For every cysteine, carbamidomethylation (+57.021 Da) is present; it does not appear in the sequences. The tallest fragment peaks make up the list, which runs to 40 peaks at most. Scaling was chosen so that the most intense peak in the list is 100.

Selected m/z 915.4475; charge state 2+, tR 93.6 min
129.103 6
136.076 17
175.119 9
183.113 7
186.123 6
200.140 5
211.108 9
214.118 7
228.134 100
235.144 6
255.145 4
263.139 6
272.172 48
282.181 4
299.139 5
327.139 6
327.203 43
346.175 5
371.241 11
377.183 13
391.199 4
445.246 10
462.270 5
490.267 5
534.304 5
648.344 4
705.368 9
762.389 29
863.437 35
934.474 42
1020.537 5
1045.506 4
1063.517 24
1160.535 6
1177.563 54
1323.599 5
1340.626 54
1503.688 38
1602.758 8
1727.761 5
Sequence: INVYYNEATGGNYVPR
Est. probability: 99%
Modified residues: none | Theoretical neutral mass: 1828.8744 Da | Explained intensity: 92% | Cleavages seen: 14 of 15 | Species: Mus musculus
Identified fragments:
  136.08 imm(Y)
  175.12 y1
  186.12 internal NV-CO
  200.14 a2
  211.11 b2-NH3
  214.12 internal NV
  228.13 b2
  235.14 internal VY-CO
  255.15 y2-NH3
  263.14 internal VY
  272.17 y2
  327.20 b3
  371.24 y3
  377.18 internal NVY
  462.27 a4
  490.27 b4
  534.30 y4
  648.34 y5
  705.37 y6
  762.39 y7
  863.44 y8
  934.47 y9
  1045.51 y10-H2O
  1063.52 y10
  1160.54 y11-NH3
  1177.56 y11
  1323.60 y12-NH3
  1340.63 y12
  1503.69 y13
  1602.76 y14

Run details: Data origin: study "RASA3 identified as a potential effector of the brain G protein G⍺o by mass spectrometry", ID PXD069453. Sample from Mus musculus. Experimental condition: material: whole brain lysate immunoprecipitate; treatment: anti-Gαo IP, GTPγS; dose: 100 µM nucleotide; extract: gel plug in-gel tryptic digest. Cleavage enzyme: trypsin. Which instrument and fragmentation? Q Exactive Plus and HCD.